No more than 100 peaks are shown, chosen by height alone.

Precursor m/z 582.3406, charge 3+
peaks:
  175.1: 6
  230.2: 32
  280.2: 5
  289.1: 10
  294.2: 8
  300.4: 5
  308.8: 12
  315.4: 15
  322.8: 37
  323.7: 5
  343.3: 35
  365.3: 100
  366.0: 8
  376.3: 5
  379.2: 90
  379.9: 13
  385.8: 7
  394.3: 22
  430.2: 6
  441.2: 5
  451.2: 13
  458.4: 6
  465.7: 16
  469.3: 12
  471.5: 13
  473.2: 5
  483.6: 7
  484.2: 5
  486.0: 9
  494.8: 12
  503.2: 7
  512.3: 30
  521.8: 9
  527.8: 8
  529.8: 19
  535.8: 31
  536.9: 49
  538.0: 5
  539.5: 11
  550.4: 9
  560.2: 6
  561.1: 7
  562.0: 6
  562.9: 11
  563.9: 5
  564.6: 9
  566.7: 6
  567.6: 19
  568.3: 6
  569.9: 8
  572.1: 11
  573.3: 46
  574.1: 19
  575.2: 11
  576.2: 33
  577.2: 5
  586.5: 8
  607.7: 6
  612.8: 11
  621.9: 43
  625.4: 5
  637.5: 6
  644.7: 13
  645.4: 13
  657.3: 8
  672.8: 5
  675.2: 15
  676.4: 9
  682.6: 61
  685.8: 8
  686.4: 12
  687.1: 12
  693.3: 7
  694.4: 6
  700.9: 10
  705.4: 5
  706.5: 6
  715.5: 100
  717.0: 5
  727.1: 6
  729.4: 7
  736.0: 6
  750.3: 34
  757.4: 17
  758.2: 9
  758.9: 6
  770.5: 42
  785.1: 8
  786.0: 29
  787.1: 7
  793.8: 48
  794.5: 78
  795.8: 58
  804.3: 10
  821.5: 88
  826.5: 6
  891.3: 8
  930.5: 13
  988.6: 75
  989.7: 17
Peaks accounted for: 175.1 (y1+ +R) | 503.2 (y4+ +WAA) | 675.2 (y6+ +TA) | 804.3 (y7+ +E) | 891.3 (y8+ +S) | 988.6 (y9+ +P) | 494.8 (y9++) | 322.8 (b2++ +[TMT6plex]-K[TMT6plex]G) | 757.4 (b3+ +L) | 379.2 (b3++) | 471.5 (b5++ +PS) | 535.8 (b6++ +E) | 586.5 (b7++ +T) | 621.9 (b8++ +A) | 750.3 (b10++ +WA) | 786.0 (b11++ +A) | 676.4 (y6+ isotope) | 989.7 (y9+ isotope)
Best match: [TMT6plex]-K[TMT6plex]GLPSETAWAAR (secure)
Molecular formula: C73[13C]8H131N19[15N]2O21; Theoretical neutral mass: 1744.0037 Da; Precursor error: -2.2 ppm; Explained intensity: 25%; Bonds covered: 9 of 11; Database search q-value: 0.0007; From protein: Phosphoenolpyruvate synthase (PAPYR_1266, A0ABQ8UWG6); Protein positions: 103-114; Taxon: Paratrimastix pyriformis; Neutral mass: 1744.000 Da; Stretches of unproven order: K1-G2, W9-A10

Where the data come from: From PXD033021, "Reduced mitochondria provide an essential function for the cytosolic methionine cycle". Organism(s): Paratrimastix pyriformis. Conditions of this sample: material: cells; tmt channels: differential centrifugation subcellular fractions (LOPIT). For digestion, trypsin was used. Peptides were fragmented with CID and the spectra were recorded on Orbitrap Fusion. The fragment scans are low resolution (about ±0.5 m/z).